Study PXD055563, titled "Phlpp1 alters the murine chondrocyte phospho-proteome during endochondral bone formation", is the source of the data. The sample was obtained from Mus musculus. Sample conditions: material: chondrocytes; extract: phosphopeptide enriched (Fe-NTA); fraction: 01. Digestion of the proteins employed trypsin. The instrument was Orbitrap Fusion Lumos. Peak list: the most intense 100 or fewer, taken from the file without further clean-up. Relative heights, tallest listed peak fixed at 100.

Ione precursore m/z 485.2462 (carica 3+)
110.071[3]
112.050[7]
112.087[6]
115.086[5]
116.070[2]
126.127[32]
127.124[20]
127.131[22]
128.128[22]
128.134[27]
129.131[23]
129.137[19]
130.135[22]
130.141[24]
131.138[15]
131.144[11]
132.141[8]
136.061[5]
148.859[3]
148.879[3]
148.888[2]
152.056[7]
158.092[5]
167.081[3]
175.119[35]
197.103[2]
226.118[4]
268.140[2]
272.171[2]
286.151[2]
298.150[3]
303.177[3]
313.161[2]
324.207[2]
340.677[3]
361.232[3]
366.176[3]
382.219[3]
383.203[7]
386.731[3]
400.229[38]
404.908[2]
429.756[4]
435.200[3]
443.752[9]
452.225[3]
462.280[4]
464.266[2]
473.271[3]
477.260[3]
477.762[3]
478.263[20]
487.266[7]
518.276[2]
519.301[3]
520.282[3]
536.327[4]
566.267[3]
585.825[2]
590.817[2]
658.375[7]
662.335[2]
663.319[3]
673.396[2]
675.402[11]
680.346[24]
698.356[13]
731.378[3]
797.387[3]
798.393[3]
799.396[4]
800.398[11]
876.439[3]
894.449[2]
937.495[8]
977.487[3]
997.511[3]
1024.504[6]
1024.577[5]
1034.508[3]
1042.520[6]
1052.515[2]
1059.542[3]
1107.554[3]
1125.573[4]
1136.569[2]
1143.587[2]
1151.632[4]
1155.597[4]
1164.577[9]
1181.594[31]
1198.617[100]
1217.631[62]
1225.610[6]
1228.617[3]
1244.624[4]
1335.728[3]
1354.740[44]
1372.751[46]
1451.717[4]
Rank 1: [+304.2071]-GT[+79.9663]GRPNSPQR
Assignment confidence: strong
Alternatives: [+304.2071]-GTGRPNS[+79.9663]PQR - very weak
Formula: C50[13C]7H98N19[15N]2O21P; Monoisotopic mass: 1452.7159 Da; Error: +0.6 ppm; Bond coverage: 5 of 9; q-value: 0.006; Taxon: Mus musculus
Peaks accounted for, assuming the first:
- 175.119: y1
- 303.177: y2
- 400.229: y3
- 487.266: y4
- 698.356: y6
- 158.092: y1-NH3
- 286.151: y2-NH3
- 382.219: y3-H2O
- 383.203: y3-NH3
- 680.346: y6-H2O
- 340.677: y6-H2O^2+
- 894.449: y8-NH3
- 112.087: immonium R-NH3
- 126.127: reporter
- 127.124: reporter
- 127.131: reporter
- 128.128: reporter
- 128.134: reporter
- 129.131: reporter
- 129.137: reporter
- 130.135: reporter
- 130.141: reporter
- 131.138: reporter
- 131.144: reporter
- 132.141: reporter